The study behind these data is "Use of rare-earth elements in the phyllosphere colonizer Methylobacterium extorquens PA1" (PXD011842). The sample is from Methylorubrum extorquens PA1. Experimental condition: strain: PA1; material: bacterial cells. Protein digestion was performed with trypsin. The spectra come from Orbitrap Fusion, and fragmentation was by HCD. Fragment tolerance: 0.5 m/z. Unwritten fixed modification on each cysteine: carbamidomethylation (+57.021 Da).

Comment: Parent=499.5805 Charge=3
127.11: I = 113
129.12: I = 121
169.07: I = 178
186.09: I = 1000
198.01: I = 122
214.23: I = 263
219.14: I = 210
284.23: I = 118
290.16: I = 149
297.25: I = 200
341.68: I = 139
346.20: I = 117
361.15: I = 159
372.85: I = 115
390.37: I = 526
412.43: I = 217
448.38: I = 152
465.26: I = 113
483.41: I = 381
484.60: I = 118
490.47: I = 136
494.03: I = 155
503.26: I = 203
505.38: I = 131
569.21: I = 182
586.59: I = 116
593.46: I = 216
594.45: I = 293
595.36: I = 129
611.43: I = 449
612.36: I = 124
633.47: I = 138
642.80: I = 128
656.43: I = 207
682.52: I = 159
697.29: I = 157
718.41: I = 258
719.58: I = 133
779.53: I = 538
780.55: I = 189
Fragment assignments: y2 (284.23), y4 (412.43), y5 (483.41), y6 (611.43), y7 (682.52), y7++ (341.68), y8 (779.53), y8++ (390.37), y12++ (569.21), b2 (214.23), b5 (503.26), b7 (718.41), y6-H2O (593.46), a2 (186.09), p-H2O+++ (494.03), y5 isotope (484.60), y6 isotope (612.36), b7 isotope (719.58), y8 isotope (780.55)
Assignment: NVM(ox)AATNPAQAGAHK (prob. 99%)
Monoisotopic mass: 1495.7202 Da
Precursor error: -0.3 ppm
Intensity explained: 63%
Bond coverage: 9 of 14
Protein match: Sulfite reductase [NADPH] hemoprotein beta-component (cysI, A9W4X6)
Position in protein: 183-197
Organism: Methylorubrum extorquens
Measured neutral mass: 1495.720 Da
Order not fixed by the main ion series: N1-V2, T6-N7, G12-A13, H14-K15